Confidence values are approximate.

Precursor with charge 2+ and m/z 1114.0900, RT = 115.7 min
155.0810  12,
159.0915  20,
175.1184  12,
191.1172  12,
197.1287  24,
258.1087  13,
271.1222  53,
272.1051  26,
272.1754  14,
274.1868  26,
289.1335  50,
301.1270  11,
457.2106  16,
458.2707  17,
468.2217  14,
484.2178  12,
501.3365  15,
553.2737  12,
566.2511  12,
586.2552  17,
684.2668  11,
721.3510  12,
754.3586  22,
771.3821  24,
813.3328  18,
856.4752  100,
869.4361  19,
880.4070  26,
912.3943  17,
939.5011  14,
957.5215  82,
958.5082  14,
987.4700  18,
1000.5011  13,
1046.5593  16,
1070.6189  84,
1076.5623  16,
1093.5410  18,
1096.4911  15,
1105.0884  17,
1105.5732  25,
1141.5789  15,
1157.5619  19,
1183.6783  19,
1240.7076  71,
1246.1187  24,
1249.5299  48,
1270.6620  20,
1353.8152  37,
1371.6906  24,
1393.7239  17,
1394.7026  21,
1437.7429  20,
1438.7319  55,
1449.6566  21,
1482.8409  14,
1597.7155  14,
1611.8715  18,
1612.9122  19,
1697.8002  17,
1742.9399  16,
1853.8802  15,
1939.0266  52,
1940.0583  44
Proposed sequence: C(+57.02)KPVMEELGILTPEELGLAK (99%)
Modifications: carbamidomethylation on C1 | Mass error: +0.7 ppm | Bond coverage: 11 of 19 | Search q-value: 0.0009 | From protein: Cytochrome c oxidase subunit 5A, mitochondrial (NEMVEDRAFT_v1g175253, A7SX99) | Organism: Nematostella vectensis | Measured neutral mass: 2226.165 Da | Cleavage: one end was not made by the enzyme | Residues the ladder does not order: C1-K2, P3-V4, P13-E15, L16-K20
Fragment assignments:
501.3365 → y5
856.4752 → y8
957.5215 → y9
1070.6189 → y10
1183.6783 → y11
1240.7076 → y12
1353.8152 → y13
1482.8409 → y14
1611.8715 → y15
1742.9399 → y16
1939.0266 → y18
289.1335 → b2
987.4700 → b8
1157.5619 → b10
1270.6620 → b11
1371.6906 → b12
939.5011 → y9-18
271.1222 → b2-18
272.1051 → b2-17
468.2217 → b4-17
1105.0884 → p-18^2
1105.5732 → p-17^2
197.1287 → int. PV
457.2106 → int. PVME
586.2552 → int. PVMEE

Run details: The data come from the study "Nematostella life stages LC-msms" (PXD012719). The origin of the sample is Nematostella vectensis. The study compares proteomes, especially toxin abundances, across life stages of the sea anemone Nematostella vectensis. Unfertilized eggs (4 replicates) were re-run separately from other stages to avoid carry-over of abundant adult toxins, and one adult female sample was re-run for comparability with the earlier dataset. Digestion: trypsin. The instrument in this experiment was Q Exactive; ions were fragmented by HCD.